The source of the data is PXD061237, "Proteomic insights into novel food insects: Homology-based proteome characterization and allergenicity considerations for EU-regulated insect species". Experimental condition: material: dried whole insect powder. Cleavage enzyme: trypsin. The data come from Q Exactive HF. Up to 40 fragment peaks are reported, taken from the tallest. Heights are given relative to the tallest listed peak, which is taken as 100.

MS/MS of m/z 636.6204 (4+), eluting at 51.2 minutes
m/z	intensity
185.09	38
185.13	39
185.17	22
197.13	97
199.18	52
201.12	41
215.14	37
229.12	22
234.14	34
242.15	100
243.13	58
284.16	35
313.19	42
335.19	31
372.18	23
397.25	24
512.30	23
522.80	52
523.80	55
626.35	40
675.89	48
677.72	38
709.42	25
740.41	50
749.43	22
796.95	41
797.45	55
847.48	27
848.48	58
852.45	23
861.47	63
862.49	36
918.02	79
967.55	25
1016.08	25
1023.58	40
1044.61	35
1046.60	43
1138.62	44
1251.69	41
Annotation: 234.14 = y2 +SK, 335.19 = y3 +T, 1023.58 = y9, 512.30 = y9^2, 1138.62 = y10 +D, 1251.69 = y11 +L, 626.35 = y11^2, 675.89 = y12^2 +V, 740.41 = y13^2 +E, 796.95 = y14^2 +L, 861.47 = y15^2 +E, 918.02 = y16^2 +I, 967.55 = y17^2 +V, 1016.08 = y18^2 +P, 677.72 = y18^3, 242.15 = b3 +AGL, 313.19 = b4 +A, 709.42 = b8, 848.48 = p^3, 185.09 = internal-SP, 185.13 = internal-LA, 197.13 = internal-PV, 201.12 = internal-LS, 215.14 = internal-LT, 229.12 = internal-EV, 243.13 = internal-IE, 284.16 = internal-SPV, 372.18 = internal-ELE, 397.25 = internal-LSPV, 797.45 = y14^2+i
Putative peptide: AGLALSPVIELEVLDGDKFKLTSK
Confidence: 99%
Modifications: none
Monoisotopic mass: 2542.4258 Da
Mass error: +10.5 ppm
Bond coverage: 14 of 23
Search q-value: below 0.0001
Protein match: Fatty acid-binding protein, muscle (P41509)
Location: 34-57
Precursor neutral mass: 2542.452 Da
Stretches of unproven order: A1-L3, L5-S6, G16-L21, S23-K24